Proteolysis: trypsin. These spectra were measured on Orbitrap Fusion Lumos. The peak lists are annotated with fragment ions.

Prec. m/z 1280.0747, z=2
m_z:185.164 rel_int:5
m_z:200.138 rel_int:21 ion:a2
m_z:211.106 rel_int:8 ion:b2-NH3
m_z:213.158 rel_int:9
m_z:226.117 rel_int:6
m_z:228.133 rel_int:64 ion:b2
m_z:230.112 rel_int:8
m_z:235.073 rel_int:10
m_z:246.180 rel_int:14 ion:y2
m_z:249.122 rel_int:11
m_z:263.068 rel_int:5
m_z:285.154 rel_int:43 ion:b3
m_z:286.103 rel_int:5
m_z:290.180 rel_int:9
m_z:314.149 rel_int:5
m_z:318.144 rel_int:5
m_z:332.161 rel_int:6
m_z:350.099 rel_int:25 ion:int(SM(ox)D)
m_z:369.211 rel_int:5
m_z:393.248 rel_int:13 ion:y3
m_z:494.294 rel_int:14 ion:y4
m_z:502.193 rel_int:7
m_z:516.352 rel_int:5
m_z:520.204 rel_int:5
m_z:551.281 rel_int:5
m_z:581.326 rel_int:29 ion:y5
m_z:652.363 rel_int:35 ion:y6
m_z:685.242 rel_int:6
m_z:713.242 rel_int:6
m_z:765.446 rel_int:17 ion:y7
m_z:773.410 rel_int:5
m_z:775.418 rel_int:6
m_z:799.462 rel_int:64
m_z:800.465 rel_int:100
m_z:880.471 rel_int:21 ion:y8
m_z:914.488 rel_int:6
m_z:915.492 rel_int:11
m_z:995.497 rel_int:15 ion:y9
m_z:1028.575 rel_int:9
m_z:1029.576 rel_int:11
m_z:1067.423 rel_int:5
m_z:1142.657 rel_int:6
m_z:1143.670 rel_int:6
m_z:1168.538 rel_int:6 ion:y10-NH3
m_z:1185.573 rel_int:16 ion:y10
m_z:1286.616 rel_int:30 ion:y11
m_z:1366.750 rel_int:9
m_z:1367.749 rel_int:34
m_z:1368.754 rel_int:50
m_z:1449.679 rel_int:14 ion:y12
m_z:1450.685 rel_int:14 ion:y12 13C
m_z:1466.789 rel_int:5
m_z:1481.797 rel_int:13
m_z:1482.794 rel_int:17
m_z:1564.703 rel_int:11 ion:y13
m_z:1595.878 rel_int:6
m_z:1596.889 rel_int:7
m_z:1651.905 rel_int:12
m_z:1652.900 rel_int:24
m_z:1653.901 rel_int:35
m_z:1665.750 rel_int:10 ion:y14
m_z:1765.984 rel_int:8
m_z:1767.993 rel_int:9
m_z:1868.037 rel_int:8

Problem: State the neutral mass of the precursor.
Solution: Take the m/z, subtract 1.00728, multiply what remains by 2, and you get 2558.135 Da.

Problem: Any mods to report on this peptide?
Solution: Yes. Modification list: oxidation on M6 and oxidation to kynurenine on W13.

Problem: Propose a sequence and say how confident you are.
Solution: NLGLSM(ox)DFTDYTW(kyn)DDIASTFVK - fairly confident, 90%

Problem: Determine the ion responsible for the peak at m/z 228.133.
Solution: Peak at m/z 228.133, assigned b2: the first 2 residues (NL), charge 1+.